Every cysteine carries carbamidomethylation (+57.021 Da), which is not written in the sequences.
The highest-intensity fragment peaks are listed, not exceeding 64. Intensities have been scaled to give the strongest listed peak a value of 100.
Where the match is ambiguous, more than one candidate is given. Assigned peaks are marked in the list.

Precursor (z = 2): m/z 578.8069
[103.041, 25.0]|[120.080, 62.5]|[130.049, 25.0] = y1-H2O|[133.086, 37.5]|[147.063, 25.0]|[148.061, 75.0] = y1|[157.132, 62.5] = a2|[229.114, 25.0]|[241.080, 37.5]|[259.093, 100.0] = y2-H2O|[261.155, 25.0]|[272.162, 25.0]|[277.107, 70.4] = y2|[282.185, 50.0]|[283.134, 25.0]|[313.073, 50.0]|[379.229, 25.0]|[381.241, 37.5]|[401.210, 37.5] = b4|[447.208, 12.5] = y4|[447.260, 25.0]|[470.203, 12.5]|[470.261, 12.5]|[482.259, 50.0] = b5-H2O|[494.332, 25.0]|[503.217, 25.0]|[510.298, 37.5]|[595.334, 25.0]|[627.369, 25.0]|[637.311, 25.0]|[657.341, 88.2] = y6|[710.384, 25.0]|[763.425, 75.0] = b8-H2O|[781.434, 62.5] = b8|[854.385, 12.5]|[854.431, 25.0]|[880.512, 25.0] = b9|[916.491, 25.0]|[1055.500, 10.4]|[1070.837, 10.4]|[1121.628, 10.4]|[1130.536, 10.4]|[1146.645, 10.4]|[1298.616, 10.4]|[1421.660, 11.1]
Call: LAESVPLAVEE, almost certain
Precursor mass error: -2.7 ppm; Backbone bonds with an ion: 6 of 10; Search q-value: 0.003; Precursor neutral mass: 1155.599 Da; Residues whose order the peaks leave open: L1-S4, P6-L7

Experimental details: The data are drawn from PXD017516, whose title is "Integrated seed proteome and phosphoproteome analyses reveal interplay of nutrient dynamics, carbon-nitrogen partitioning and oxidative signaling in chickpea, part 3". The sample was sourced from Cicer arietinum. Phenol extraction with methanolic ammonium acetate precipitation, TFE-based in-solution trypsin digestion, TiO2 phosphopeptide enrichment; LC-MS/MS on TripleTOF 6600. Proteins were proteolysed with trypsin. The spectra were recorded on TripleTOF 6600.